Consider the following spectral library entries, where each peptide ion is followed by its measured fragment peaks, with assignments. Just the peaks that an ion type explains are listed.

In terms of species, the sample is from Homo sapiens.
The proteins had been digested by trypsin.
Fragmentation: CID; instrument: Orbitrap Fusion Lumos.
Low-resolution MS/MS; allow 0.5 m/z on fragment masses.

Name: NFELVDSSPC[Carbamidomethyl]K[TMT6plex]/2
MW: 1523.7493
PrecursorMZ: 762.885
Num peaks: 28
262.1 3 b2
376.3 12 y1
391.2 9 b3
486.2 3 b4-H2O
504.3 14 b4
536.4 3 y2
586.3 7 b5-NH3
603.4 24 b5
632.4 10 y9++
633.5 100 y3
701.4 2 b6-NH3
718.4 18 b6
720.5 29 y4
721.5 3 y4 isotope
753.9 19 prec-H2O++
777.5 4 a7
787.3 4 b7-H2O
788.4 4 b7-NH3
805.4 14 b7
807.5 21 y5
874.4 16 b8-H2O
892.5 35 b8
893.6 8 b8 isotope
922.5 43 y6
1021.6 26 y7
1134.6 9 y8
1149.6 10 b10
1263.7 3 y9
Certainty: 0.99

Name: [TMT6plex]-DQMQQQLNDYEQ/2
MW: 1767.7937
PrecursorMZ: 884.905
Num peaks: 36
258.1 5 y2-H2O
276.1 6 y2
421.2 3 y3-H2O
439.2 10 y3
473.3 7 b2
554.2 11 y4
604.4 17 b3
650.3 5 y5-H2O
668.3 36 y5
669.4 3 y5 isotope
732.4 48 b4
733.4 6 b4 isotope
763.4 13 y6-H2O
781.4 33 y6
782.5 2 y6 isotope
860.5 47 b5
876.0 9 prec-H2O++
891.5 6 y7-H2O
909.5 23 y7
988.5 63 b6
1019.6 4 y8-H2O
1037.6 26 y8
1084.6 3 b7-NH3
1101.7 100 b7
1148.7 2 y9-NH3
1165.5 13 y9
1198.7 3 b8-NH3
1215.7 40 b8
1216.7 3 b8 isotope
1296.6 4 y10
1330.8 29 b9
1331.7 4 b9 isotope
1476.7 5 b10-NH3
1493.8 70 b10
1605.8 4 b11-NH3
1622.8 37 b11
Certainty: 0.99

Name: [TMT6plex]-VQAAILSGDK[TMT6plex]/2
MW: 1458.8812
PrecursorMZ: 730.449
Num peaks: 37
301.3 10 a1
329.3 27 b1
376.3 85 y1
429.4 3 a2
457.3 29 b2
473.4 3 y2-H2O
491.4 7 y2
500.4 7 a3
528.4 30 b3
548.4 26 y3
557.4 2 y9-H2O++
571.4 5 a4
599.4 57 b4
617.4 3 y4-H2O
635.4 53 y4
684.5 6 a5
712.5 63 b5
713.5 4 b5 isotope
721.7 27 prec-H2O++
748.5 53 y5
749.5 2 y5 isotope
825.6 47 b6
826.6 2 b6 isotope
861.6 34 y6
862.5 2 y6 isotope
912.6 23 b7
932.6 36 y7
951.6 3 b8-H2O
969.6 3 b8
1003.7 32 y8
1004.6 2 y8 isotope
1084.7 100 b9
1085.6 7 b9 isotope
1113.7 4 y9-H2O
1114.7 13 y9-NH3
1131.7 47 y9
1132.8 2 y9 isotope
Certainty: 0.99